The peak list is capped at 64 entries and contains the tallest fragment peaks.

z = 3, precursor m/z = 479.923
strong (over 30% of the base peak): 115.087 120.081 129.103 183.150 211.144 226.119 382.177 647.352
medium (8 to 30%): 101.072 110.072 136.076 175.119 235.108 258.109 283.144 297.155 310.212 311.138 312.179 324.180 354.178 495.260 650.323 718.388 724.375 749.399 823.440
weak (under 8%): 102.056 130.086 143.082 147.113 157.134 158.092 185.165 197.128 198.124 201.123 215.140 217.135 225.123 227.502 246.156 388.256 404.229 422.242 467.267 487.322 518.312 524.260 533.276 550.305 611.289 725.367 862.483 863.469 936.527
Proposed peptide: FYALPQAPQQFK
How sure: very high, 99%
PTMs: none
Calculated monoisotopic mass: 1436.7452 Da
Share of listed intensity explained: 51%
Stretches of unproven order: F1-Y2, P5-Q6, Q10-F11
Annotation: [(101.072, "Q immonium"), (120.081, "F immonium"), (129.103, "y1-H2O"), (130.086, "y1-NH3"), (136.076, "Y immonium"), (147.113, "y1"), (283.144, "a2"), (297.155, "internal PQA"), (311.138, "b2"), (324.180, "y5²⁺"), (354.178, "a3"), (382.177, "b3"), (404.229, "y3-H2O"), (422.242, "y3"), (467.267, "a4"), (495.260, "b4"), (533.276, "y4-NH3"), (550.305, "y4"), (647.352, "y5"), (650.323, "internal PQAPQQ"), (718.388, "y6")]

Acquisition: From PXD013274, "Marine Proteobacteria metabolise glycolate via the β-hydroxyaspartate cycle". The analysed material came from Paracoccus denitrificans PD1222. Recorded for this sample: strain: PD1222; material: cells; time: mid-exponential phase; extract: SDS lysate, tryptic peptides (SP3). The digesting enzyme was trypsin. Acquired on Q Exactive.